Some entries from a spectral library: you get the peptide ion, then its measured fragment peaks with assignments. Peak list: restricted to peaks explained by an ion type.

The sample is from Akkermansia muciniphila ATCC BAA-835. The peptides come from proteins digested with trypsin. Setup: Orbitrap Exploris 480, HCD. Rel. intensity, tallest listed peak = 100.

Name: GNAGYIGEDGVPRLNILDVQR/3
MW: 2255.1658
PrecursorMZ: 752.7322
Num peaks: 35
101.071 3 imm. Q
136.076 14 imm. Y
155.045 4 b2-NH3
172.072 20 b2
175.119 7 y1
201.123 3 int LD-CO
226.083 2 b3-NH3
229.119 3 int LD
243.109 7 b3
283.104 16 b4-NH3
292.129 5 int AGY
300.129 5 b4
402.246 16 y3
435.198 6 a5
446.167 13 b5-NH3
463.193 7 b5
548.284 2 a6
559.252 6 b6-NH3
576.282 2 b6
612.366 13 y10 2+
690.410 29 y12 2+
747.058 3 precursor-NH3 3+
747.923 13 y13 2+
812.445 11 y14 2+
831.945 3 y15-H2O 2+
832.450 4 y15-NH3 2+
840.956 100 y15 2+
888.988 2 y16-NH3 2+
897.500 63 y16 2+
979.030 14 y17 2+
979.531 20 y17 2+ isotope
1007.542 32 y18 2+
1034.544 2 y19-NH3 2+
1043.063 10 y19 2+
1206.690 4 y10-NH3
Posterior probability: 99%

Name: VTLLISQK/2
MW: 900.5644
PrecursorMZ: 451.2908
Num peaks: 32
101.071 4 imm. Q
129.102 22 y1-H2O
130.086 4 y1-NH3
147.113 10 y1
173.128 57 a2
183.113 14 b2-H2O
187.144 14 int TL-CO
199.181 12 int LL-CO
201.123 38 b2
215.139 10 int TL
216.098 4 int SQ
227.175 14 int LL
257.162 5 y2-H2O
258.145 7 y2-NH3
275.172 10 y2
296.197 24 b3-H2O
314.207 8 b3
328.222 8 int TLL
344.193 3 y3-H2O
345.178 5 y3-NH3
362.204 58 y3
409.280 3 b4-H2O
427.292 5 b4
441.306 3 int TLLI
457.276 4 y4-H2O
458.261 3 y4-NH3
475.287 59 y4
571.341 3 y5-NH3
588.372 69 y5
701.456 100 y6
784.489 4 y7-H2O
802.503 64 y7
Posterior probability: 99%

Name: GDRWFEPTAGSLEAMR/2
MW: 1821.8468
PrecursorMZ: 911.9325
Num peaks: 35
112.087 4 imm. R-NH3
158.093 3 y1-NH3
175.119 24 y1
289.132 5 y2-NH3
306.160 4 y2
312.129 10 b3-NH3
329.157 23 b3
360.170 5 y3-NH3
377.196 22 y3
498.209 7 b4-NH3
515.237 4 b4
645.279 5 b5-NH3
662.306 5 b5
723.835 4 b13 2+
763.373 12 y7
774.321 4 b6-NH3
791.348 45 b6
825.907 100 y14 2+
834.416 5 y8
874.904 3 y15-NH3 2+
902.930 25 precursor-H2O 2+
989.450 3 b8
1015.496 5 y10-NH3
1032.515 83 y10
1060.489 4 b9
1117.516 3 b10
1143.548 4 y11-H2O
1161.564 15 y11
1204.544 6 b11
1308.621 15 y12
1446.669 17 b13
1494.701 17 y13
1517.706 5 b14
1620.760 4 a15
1648.763 8 b15
Posterior probability: 99%